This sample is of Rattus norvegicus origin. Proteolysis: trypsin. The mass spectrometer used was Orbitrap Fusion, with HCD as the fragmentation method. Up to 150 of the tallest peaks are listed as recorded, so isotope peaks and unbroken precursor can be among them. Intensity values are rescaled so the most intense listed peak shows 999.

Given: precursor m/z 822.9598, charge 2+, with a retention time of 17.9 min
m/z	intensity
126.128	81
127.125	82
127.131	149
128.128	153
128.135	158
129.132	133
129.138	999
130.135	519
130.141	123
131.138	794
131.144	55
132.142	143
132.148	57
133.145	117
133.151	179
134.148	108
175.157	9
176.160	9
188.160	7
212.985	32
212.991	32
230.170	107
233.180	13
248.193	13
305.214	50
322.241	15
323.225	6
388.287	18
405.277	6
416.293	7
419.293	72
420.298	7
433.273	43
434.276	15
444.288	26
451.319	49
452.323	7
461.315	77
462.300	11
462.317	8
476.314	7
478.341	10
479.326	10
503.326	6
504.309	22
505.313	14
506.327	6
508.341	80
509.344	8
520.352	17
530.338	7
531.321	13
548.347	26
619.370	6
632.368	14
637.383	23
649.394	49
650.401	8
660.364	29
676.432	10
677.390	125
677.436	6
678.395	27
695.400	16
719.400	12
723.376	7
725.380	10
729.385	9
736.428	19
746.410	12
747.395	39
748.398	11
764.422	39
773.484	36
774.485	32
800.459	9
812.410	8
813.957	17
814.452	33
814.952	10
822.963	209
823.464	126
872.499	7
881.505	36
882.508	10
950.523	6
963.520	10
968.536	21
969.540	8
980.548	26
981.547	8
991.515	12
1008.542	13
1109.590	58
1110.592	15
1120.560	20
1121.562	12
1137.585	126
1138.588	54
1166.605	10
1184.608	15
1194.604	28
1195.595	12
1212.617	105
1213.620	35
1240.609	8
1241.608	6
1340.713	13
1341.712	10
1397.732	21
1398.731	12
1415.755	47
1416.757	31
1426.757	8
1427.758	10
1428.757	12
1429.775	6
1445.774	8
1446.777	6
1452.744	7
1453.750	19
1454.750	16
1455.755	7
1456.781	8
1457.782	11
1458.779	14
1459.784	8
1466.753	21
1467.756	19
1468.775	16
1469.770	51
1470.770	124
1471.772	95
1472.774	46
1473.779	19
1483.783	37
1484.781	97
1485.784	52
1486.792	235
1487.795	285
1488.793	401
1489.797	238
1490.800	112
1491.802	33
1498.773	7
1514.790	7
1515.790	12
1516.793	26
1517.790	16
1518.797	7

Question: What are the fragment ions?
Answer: reporter ion at 126.128; reporter ion at 127.125; reporter ion at 127.131; reporter ion at 128.128; reporter ion at 128.135; reporter ion at 129.132; reporter ion at 129.138; reporter ion at 130.135; reporter ion at 130.141; reporter ion at 131.138; reporter ion at 131.144; reporter ion at 132.142; reporter ion at 132.148; reporter ion at 133.145; reporter ion at 133.151; reporter ion at 134.148; cleaved tag at 305.214; y1 at 451.319; y1 13C at 452.323; b1 at 461.315; b1 13C at 462.317; y2 at 508.341; y2 13C at 509.344; a2 at 520.352; b2-H2O at 530.338; b2-NH3 at 531.321; b2 at 548.347; y3-H2O at 619.370; y3 at 637.383; a3 at 649.394; a3 13C at 650.401; b3-NH3 at 660.364; b3 at 677.390; b3 13C at 678.395; a4 at 736.428; b4-H2O at 746.410; b4-NH3 at 747.395; b4-NH3 13C at 748.398; b4 at 764.422; parent-H2O^2 at 813.957; parent-NH3^2 at 814.452; parent-NH3^2 13C at 814.952; parent^2 at 822.963; parent^2 13C at 823.464; y5 at 881.505; y5 13C at 882.508; y6-H2O at 950.523; y6 at 968.536; y6 13C at 969.540; a6 at 980.548; a6 13C at 981.547; b6-NH3 at 991.515; b6 at 1008.542; a7 at 1109.590; a7 13C at 1110.592; b7-NH3 at 1120.560; b7-NH3 13C at 1121.562; b7 at 1137.585; b7 13C at 1138.588; y8-H2O at 1166.605; y8 at 1184.608; b8 at 1194.604

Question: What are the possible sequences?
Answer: [+304.2071]-RSESPFEGK[+304.2071] 0.99

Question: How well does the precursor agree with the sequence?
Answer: Against the calculated m/z of 822.9637, the error is -4.7 ppm.

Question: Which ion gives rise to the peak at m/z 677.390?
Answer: What appears at m/z 677.390 is b3, namely the first 3 residues (RSE), charge 1+.

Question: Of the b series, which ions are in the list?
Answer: b1, b2, b3, b4, b6, b7 and b8.

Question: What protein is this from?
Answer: Microtubule-associated protein 1B (Map1b, P15205), residues 1417 to 1425.